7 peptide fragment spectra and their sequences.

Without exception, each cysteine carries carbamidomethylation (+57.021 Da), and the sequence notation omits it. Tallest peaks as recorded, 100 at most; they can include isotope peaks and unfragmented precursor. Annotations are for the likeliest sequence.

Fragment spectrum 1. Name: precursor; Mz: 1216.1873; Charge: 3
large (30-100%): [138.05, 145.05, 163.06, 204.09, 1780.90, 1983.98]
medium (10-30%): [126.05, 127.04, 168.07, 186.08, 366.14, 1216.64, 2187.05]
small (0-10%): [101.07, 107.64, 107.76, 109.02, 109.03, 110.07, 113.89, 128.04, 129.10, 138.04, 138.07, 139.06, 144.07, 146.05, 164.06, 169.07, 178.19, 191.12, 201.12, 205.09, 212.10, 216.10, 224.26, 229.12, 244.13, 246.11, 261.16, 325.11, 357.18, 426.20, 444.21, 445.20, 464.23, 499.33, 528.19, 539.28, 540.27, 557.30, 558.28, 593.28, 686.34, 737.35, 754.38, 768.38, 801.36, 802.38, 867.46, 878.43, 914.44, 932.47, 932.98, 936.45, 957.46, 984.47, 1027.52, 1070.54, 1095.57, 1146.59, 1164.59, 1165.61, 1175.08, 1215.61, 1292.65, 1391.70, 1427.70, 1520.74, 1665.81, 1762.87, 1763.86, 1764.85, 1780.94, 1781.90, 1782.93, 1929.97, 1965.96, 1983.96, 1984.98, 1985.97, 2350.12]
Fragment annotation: 1983.98 is Y1 | 204.09 is ox HexNAc | 138.05 is ox HexNAc fragment | 1780.90 is Y0 | 168.07 is ox HexNAc-2H2O | 2187.05 is Y2 | 186.08 is ox HexNAc-H2O | 366.14 is ox HexHexNAc | 1391.70 is b12 | 1292.65 is b11 | 201.12 is a2 | 1520.74 is b13 | 1781.90 is Y0 M+1 | 357.18 is b3 | 1164.59 is b10 | 1984.98 is Y1 M+1 | 229.12 is b2 | 426.20 is b4-H2O | 754.38 is y6 | 444.21 is b4 | 914.44 is b8 | 144.07 is ox HexNAc fragment | 801.36 is b7 | 129.10 is y1-H2O | 205.09 is ox HexNAc M+1 | 539.28 is b5-H2O | 686.34 is b6 | 1027.52 is b9 | 1095.57 is y9 | 867.46 is y7 | 244.13 is y2-NH3 | 1175.08 is Y3++ | 528.19 is ox Hex2HexNAc | 737.35 is y6-NH3 | 139.06 is ox HexNAc fragment M+1 | 540.27 is b5-NH3 | 768.38 is y13-NH3++ | 261.16 is y2 | 216.10 is QS internal | 101.07 is imm. Q | 1146.59 is b10-H2O | 557.30 is b5 | 169.07 is ox HexNAc-2H2O M+1
Proposed sequence: DLQSLEDILHQVEN(+1864.63)K via the M+1 peak, 90%

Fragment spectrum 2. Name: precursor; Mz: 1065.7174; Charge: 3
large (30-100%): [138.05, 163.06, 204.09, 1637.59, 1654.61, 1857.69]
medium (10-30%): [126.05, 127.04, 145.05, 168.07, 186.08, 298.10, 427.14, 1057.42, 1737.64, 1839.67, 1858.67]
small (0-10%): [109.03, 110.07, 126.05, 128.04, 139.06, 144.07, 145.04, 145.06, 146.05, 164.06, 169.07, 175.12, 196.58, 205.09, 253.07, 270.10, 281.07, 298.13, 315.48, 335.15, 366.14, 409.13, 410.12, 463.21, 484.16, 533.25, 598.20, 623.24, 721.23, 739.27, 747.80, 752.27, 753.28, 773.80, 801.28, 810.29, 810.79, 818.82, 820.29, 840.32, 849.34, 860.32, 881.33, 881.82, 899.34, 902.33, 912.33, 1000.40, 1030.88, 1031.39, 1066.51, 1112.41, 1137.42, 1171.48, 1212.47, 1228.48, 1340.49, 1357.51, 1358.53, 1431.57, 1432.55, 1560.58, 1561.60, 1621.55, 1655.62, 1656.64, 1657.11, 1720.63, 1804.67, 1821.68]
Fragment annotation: 1857.69 is Y1 | 1654.61 is Y0 | 204.09 is ox HexNAc | 138.05 is ox HexNAc fragment | 298.10 is b2 | 168.07 is ox HexNAc-2H2O | 186.08 is ox HexNAc-H2O | 427.14 is b3 | 1057.42 is y9 | 623.24 is y5 | 366.14 is ox HexHexNAc | 899.34 is y7 | 1228.48 is y11 | 752.27 is y6 | 1030.88 is Y2++ | 463.21 is y4 | 1357.51 is y12 | 1655.62 is Y0 M+1 | 205.09 is ox HexNAc M+1 | 1000.40 is y8 | 175.12 is y1 | 144.07 is ox HexNAc fragment | 881.33 is y7-H2O | 598.20 is b5 | 484.16 is b4 | 747.80 is y13++ | 139.06 is ox HexNAc fragment M+1 | 110.07 is imm. H | 1340.49 is y12-NH3 | 409.13 is b3-H2O | 169.07 is ox HexNAc-2H2O M+1 | 335.15 is y2 | 1171.48 is y10 | 270.10 is a2
Proposed sequence: CHEGN(+1540.53)GTFECGACR, 90%

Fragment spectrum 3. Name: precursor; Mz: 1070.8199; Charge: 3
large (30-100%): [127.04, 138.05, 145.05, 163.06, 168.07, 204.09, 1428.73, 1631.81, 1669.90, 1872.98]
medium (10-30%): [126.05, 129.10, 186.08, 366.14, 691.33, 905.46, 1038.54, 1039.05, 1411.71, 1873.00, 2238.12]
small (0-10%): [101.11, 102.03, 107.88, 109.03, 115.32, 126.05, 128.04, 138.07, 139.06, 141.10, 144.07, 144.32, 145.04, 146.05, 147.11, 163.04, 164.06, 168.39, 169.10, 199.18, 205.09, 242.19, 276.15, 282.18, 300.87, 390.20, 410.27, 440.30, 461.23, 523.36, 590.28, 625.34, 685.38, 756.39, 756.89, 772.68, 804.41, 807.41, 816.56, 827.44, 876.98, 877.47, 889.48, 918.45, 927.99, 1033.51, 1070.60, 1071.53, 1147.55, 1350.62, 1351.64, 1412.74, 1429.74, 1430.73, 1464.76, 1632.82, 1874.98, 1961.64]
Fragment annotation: 1872.98 is Y1 | 204.09 is ox HexNAc | 138.05 is ox HexNAc fragment | 1428.73 is y13 | 1669.90 is Y0 | 168.07 is ox HexNAc-2H2O | 186.08 is ox HexNAc-H2O | 2238.12 is Y3 | 129.10 is y1-H2O | 1038.54 is Y2++ | 691.33 is y6 | 366.14 is ox HexHexNAc | 1411.71 is y13-NH3 | 1039.05 is Y2++ M+1 | 905.46 is y8 | 461.23 is y4 | 1147.55 is y10 | 390.20 is y3 | 169.10 is PA internal | 282.18 is IPA internal | 804.41 is y7 | 1033.51 is y9 | 139.06 is ox HexNAc fragment M+1 | 590.28 is y5 | 144.07 is ox HexNAc fragment | 141.10 is PA-CO internal | 523.36 is b5 | 276.15 is y2 | 242.19 is b2 | 147.11 is y1 | 205.09 is ox HexNAc M+1 | 410.27 is b4 | 101.11 is a1
Proposed sequence: KIPAIN(+1540.53)QTITEANEK, 90%

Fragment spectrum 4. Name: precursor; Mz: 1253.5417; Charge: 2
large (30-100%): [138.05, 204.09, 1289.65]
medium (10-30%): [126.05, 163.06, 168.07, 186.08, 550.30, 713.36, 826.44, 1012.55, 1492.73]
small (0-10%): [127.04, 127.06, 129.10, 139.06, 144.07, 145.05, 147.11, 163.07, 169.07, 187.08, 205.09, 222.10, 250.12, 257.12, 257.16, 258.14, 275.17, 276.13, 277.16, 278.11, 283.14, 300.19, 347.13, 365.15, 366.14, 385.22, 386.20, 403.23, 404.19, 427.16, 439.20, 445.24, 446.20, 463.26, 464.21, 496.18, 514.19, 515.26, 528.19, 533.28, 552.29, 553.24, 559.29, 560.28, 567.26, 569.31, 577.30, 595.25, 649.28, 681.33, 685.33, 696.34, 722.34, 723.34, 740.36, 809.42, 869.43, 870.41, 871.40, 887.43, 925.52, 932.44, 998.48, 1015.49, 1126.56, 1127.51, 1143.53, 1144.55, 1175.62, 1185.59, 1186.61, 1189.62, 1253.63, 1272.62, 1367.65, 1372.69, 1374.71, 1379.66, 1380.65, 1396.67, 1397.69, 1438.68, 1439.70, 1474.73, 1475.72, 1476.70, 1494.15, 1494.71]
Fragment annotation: 204.09 is ox HexNAc | 138.05 is ox HexNAc fragment | 1289.65 is Y0 | 1492.73 is Y1 | 168.07 is ox HexNAc-2H2O | 186.08 is ox HexNAc-H2O | 550.30 is y4 | 713.36 is y5 | 826.44 is y6 | 1012.55 is y8 | 205.09 is ox HexNAc M+1 | 366.14 is ox HexHexNAc | 386.20 is y3-NH3 | 925.52 is y7 | 446.20 is b4-H2O | 403.23 is y3 | 385.22 is y3-H2O | 144.07 is ox HexNAc fragment | 577.30 is b5 | 347.13 is b3-H2O | 139.06 is ox HexNAc fragment M+1 | 275.17 is y2 | 723.34 is b6-NH3 | 278.11 is b2 | 1175.62 is y9 | 169.07 is ox HexNAc-2H2O M+1 | 528.19 is ox Hex2HexNAc | 696.34 is y5-NH3 | 887.43 is b7 | 276.13 is FQ internal | 560.28 is b5-NH3 | 258.14 is y2-NH3 | 740.36 is b6 | 439.20 is YFQ internal | 257.16 is y2-H2O | 567.26 is YFQQ internal | 187.08 is ox HexNAc-H2O M+1 | 870.41 is b7-NH3 | 250.12 is a2 | 533.28 is y4-NH3 | 559.29 is b5-H2O | 869.43 is b7-H2O | 809.42 is y6-NH3 | 404.19 is FQQ internal | 1015.49 is b8 | 277.16 is LY internal | 464.21 is b4 | 722.34 is b6-H2O | 257.12 is QQ internal | 147.11 is y1 | 129.10 is y1-H2O | 300.19 is SVL internal
Proposed sequence: N(+1216.42)YSVLYFQQK, 90%

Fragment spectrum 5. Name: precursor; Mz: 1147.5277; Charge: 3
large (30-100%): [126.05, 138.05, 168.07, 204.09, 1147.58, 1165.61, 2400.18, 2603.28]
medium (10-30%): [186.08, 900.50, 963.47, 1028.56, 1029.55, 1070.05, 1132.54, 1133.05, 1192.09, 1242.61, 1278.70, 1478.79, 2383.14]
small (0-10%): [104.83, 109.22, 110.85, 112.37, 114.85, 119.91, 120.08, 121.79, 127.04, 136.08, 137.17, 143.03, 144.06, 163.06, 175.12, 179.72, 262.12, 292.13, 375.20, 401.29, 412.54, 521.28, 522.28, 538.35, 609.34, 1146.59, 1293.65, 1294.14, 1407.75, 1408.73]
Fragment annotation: 2603.28 is Y1 | 204.09 is ox HexNAc | 138.05 is ox HexNAc fragment | 2400.18 is Y0 | 1165.61 is y9 | 168.07 is ox HexNAc-2H2O | 186.08 is ox HexNAc-H2O | 1478.79 is y12 | 1278.70 is y10 | 900.50 is y7 | 1028.56 is y8 | 1070.05 is y18++ | 1407.75 is y11 | 262.12 is b2 | 175.12 is y1 | 401.29 is y3 | 120.08 is imm. F | 538.35 is y4 | 375.20 is b3 | 144.06 is ox HexNAc fragment
Proposed sequence: FNLTETSEAEIHQSFQHLLR plus an N-glycan near 1038 Da; its composition is open, taking the precursor as the M+2 isotope peak, 90%

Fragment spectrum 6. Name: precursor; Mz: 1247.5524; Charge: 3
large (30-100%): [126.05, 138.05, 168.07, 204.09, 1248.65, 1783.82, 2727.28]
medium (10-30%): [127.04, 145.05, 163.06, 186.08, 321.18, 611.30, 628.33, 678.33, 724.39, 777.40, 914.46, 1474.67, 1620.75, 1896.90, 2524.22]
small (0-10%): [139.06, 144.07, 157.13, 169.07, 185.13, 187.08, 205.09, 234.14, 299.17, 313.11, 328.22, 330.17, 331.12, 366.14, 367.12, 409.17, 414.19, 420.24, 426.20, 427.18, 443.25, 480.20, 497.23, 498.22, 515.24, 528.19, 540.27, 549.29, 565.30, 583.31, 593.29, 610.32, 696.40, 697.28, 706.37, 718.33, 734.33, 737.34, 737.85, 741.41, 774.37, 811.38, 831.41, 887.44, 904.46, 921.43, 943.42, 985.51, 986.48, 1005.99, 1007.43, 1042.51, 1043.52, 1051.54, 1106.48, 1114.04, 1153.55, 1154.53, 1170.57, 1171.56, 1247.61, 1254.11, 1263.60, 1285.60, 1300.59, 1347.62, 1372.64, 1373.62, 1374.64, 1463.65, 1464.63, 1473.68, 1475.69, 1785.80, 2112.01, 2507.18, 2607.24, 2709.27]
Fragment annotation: 204.09 is ox HexNAc | 138.05 is ox HexNAc fragment | 168.07 is ox HexNAc-2H2O | 2727.28 is Y1 | 1783.82 is y16 | 186.08 is ox HexNAc-H2O | 1620.75 is y15 | 1896.90 is y17 | 611.30 is b6-NH3 | 914.46 is y8 | 628.33 is b6 | 2524.22 is Y0 | 678.33 is y6 | 321.18 is y3 | 777.40 is y7 | 724.39 is b7-NH3 | 1474.67 is y14 M+1 | 205.09 is ox HexNAc M+1 | 1473.68 is y14 | 1042.51 is y10 | 1170.57 is y11 | 366.14 is ox HexHexNAc | 498.22 is b5-NH3 | 741.41 is b7 | 515.24 is b5 | 1153.55 is y11-NH3 | 144.07 is ox HexNAc fragment | 1372.64 is y13 | 420.24 is y4 | 414.19 is b4 | 497.23 is b5-H2O | 139.06 is ox HexNAc fragment M+1 | 610.32 is b6-H2O | 169.07 is ox HexNAc-2H2O M+1 | 887.44 is b8-NH3 | 549.29 is y5 | 737.34 is y14++ | 1285.60 is y12 | 185.13 is b2 | 234.14 is y2 | 331.12 is NDT internal | 985.51 is y9 | 904.46 is b8 | 330.17 is DTL internal | 328.22 is TLI internal | 443.25 is DTLI internal | 299.17 is b3 | 187.08 is ox HexNAc-H2O M+1 | 313.11 is NDT-H2O internal | 737.85 is y14++ M+1 | 157.13 is a2 | 1051.54 is b9 | 528.19 is ox Hex2HexNAc
Proposed sequence: LAN(+1216.42)DTLIYFTSDQGAHVEEVSSK, 90%

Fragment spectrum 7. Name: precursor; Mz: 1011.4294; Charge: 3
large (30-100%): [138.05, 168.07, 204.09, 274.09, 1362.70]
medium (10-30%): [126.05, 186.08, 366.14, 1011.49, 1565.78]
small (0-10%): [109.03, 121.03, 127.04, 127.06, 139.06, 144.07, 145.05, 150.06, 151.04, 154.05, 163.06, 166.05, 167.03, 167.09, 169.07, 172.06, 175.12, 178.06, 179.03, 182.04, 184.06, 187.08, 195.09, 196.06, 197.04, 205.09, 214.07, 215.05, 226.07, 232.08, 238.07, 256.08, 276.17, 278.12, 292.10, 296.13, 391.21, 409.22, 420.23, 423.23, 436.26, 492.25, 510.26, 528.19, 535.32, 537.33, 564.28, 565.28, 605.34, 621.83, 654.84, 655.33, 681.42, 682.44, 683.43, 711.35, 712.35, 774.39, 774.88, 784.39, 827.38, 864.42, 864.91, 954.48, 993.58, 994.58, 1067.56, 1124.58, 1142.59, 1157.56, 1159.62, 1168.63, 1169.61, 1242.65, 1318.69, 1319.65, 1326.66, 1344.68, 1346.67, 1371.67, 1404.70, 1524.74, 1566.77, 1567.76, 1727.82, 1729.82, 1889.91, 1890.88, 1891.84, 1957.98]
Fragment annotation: 1362.70 is Y1 | 138.05 is ox HexNAc fragment | 204.09 is ox HexNAc | 168.07 is ox HexNAc-2H2O | 274.09 is ox NeuAc-H2O | 366.14 is ox HexHexNAc | 186.08 is ox HexNAc-H2O | 1565.78 is Y2 | 1159.62 is Y0 | 292.10 is ox NeuAc | 195.09 is b2 | 205.09 is ox HexNAc M+1 | 1727.82 is Y3 | 1566.77 is Y2 M+1 | 139.06 is ox HexNAc fragment M+1 | 144.07 is ox HexNAc fragment | 296.13 is b3 | 169.07 is ox HexNAc-2H2O M+1 | 1889.91 is Y4 | 528.19 is ox Hex2HexNAc | 409.22 is b4 | 187.08 is ox HexNAc-H2O M+1 | 278.12 is b3-H2O | 1567.76 is Y2 M+2
Proposed sequence: GHTLTLN(+1872.65)FTR, 90%

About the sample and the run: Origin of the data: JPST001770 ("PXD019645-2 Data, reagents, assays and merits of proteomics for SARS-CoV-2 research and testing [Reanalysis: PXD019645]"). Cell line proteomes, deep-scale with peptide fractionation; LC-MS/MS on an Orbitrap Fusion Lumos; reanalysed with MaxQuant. Cleaved with trypsin. Instrument = Orbitrap Fusion Lumos.